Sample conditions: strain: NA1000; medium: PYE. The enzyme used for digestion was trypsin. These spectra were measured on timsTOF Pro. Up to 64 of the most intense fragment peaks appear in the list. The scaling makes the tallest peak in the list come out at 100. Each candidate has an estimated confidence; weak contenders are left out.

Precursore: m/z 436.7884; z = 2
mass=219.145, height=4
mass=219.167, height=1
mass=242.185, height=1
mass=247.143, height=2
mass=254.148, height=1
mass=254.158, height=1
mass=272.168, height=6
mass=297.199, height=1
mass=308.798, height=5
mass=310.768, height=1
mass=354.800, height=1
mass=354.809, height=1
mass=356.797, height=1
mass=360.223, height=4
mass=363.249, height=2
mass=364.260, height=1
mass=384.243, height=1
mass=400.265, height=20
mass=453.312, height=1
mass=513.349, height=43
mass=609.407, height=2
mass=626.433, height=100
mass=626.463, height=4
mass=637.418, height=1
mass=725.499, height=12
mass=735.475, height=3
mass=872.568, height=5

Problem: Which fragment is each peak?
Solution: 219.15 a2+, 242.19 internal LK, 247.14 b2+, 254.16 y2-H2O+, 272.17 y2+, 360.22 b3+, 363.25 y6++, 400.27 y3+, 513.35 y4+, 609.41 y5-NH3+, 626.43 y5+, 725.50 y6+, 872.57 p+

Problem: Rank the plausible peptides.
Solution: FVLLKPR [99%]

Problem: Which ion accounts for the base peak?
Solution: The ion at m/z 626.433 is y5+, corresponding to the last 5 residues (LLKPR), charge 1+.

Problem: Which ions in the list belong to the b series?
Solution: b2 and b3.

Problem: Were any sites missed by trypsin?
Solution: The peptide contains none.

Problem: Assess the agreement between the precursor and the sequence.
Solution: Computed m/z 436.7895, giving -2.4 ppm error.